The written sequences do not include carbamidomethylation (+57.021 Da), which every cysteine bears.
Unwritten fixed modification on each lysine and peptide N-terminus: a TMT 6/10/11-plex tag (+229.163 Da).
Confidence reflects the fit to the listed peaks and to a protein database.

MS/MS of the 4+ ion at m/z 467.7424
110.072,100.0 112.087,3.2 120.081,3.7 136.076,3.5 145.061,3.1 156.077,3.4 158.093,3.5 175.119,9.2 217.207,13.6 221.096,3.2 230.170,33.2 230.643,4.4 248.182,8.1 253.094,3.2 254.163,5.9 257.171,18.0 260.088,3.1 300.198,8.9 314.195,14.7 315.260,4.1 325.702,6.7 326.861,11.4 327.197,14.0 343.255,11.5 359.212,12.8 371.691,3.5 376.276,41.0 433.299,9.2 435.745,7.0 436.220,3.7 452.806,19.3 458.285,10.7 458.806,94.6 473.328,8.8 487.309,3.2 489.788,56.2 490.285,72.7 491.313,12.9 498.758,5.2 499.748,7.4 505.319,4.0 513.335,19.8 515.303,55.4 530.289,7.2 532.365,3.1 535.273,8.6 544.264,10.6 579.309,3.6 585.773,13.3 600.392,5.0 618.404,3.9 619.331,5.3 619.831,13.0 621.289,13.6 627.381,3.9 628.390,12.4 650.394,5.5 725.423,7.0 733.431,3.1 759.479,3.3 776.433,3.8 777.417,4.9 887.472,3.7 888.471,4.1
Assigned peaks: immonium H = 110.072 | immonium F = 120.081 | whole tag = 230.170 | y2^2+ = 257.171 | b3^2+ = 314.195 | a1 = 315.260 | y3^2+ = 325.702 | b1 = 343.255 | y1 = 376.276 | y6^2+ = 499.748 | y2 = 513.335 | b8^2+ = 544.264 | y8^2+ = 585.773 | y9^2+ = 621.289 | b3 = 627.381 | y3 = 650.394
Likeliest peptide: IFHAGDCGMHHK, probability 99%
Monoisotopic mass: 1866.9387 Da | Share of listed intensity explained: 35% | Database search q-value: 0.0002 | From protein: Alpha-1,6-mannosyl-glycoprotein 2-beta-N-acetylglucosaminyltransferase (Mgat2, Q09326) | Organism: Rattus norvegicus | Measured neutral mass: 1866.940 Da

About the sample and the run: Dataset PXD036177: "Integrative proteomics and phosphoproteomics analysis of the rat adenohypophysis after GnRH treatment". Sample: Rattus norvegicus. Conditions of this sample: material: adenohypophysis; multiplexed conditions: negative control and GnRH (gonadorelin) treated. Digestion was done with trypsin. MS instrument: Q Exactive HF | fragmentation: HCD.